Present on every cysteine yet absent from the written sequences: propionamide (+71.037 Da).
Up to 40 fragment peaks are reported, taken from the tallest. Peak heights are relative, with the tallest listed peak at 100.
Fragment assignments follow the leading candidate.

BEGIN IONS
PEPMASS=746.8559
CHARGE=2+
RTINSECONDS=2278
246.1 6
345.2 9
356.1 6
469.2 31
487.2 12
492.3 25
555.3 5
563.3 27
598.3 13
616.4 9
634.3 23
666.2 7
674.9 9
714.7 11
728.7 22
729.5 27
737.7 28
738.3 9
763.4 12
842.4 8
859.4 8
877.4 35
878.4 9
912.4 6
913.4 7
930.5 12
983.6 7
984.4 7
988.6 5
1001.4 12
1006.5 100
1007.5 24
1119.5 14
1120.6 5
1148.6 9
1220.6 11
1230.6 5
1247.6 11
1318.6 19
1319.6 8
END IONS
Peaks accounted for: {"y2": 246.1, "y3": 345.2, "b4-H2O": 356.1, "b5-H2O": 469.2, "b5": 487.2, "y4": 492.3, "y5": 563.3, "b6-H2O": 598.3, "b6 or y6-H2O": 616.4, "y6": 634.3, "y12++": 674.9, "parent-H2O++": 737.7, "y7": 763.4, "b8-NH3": 842.4, "y8": 877.4, "y8 isotope": 878.4, "b9-H2O": 912.4, "b9-NH3": 913.4, "b9": 930.5, "b10-H2O": 983.6, "y9-H2O": 988.6, "b10": 1001.4, "y9": 1006.5, "y9 isotope": 1007.5, "y10": 1119.5, "y10 isotope": 1120.6, "b11": 1148.6, "y11": 1220.6, "b12-NH3": 1230.6, "b12": 1247.6, "b13": 1318.6, "b13 isotope": 1319.6}
Candidates:
* GSQTIENEAAM(ox)VAR	0.99
PTMs: oxidation on M11
Precursor error: -1.0 ppm
Cleavages seen: 12 of 13
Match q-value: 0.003
Organism: Clostridioides difficile
Neutral mass: 1491.697 Da
Termini: one end was not made by the enzyme

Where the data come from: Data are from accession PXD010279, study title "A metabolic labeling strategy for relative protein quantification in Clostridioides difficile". Sample species: Clostridioides difficile 630. Sample details: strain: 630Δerm; material: cells; extract: cytosolic protein fraction; medium: brain heart infusion (BHI) complex medium; time: late exponential phase; internal standard: 15N-labelled cells grown on 15N-CDCM. For digestion, trypsin was used. Fragmentation: CID; instrument: LTQ Orbitrap Velos. Fragment masses are of low resolution, good to about 0.5 m/z.